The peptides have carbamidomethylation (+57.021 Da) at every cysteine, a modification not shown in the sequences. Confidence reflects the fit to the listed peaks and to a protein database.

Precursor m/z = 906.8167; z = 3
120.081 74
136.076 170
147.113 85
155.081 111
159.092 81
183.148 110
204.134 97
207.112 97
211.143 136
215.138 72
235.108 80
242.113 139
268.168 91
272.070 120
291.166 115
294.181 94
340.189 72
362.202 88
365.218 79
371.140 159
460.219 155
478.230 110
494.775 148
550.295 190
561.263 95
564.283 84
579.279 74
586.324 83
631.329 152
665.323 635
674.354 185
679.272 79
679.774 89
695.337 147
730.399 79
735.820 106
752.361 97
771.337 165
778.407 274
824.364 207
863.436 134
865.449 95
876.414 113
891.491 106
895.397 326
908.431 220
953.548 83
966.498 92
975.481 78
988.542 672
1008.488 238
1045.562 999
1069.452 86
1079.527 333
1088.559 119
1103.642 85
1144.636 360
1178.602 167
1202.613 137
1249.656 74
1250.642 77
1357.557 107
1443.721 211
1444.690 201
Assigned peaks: 147.113 = y1, 294.181 = y2, 365.218 = y3, 550.295 = y5, 665.323 = y6, 778.407 = y7, 891.491 = y8, 988.542 = y9, 494.775 = y9++, 1045.562 = y10, 1144.636 = y11, 235.108 = b2, 478.230 = b5, 579.279 = b6, 863.436 = b9, 1202.613 = b12, 460.219 = b5-H2O, 561.263 = b6-H2O, 674.354 = b7-H2O, 1443.721 = b15-H2O, 1444.690 = b15-NH3, 207.112 = a2, 155.081 = int GP, 183.148 = int PL-CO, 211.143 = int PL, 215.138 = int TI, 120.081 = imm F, 136.076 = imm Y
Interpretation: AYGSVTIGNPLETGTLVGPLIDGQAFK (prob. 99%)
Intensity explained: 56%; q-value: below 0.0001

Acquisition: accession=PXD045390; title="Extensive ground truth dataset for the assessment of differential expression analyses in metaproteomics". Cleaved with trypsin. The fragmentation method was HCD, and the measurements were made on Orbitrap Exploris 480.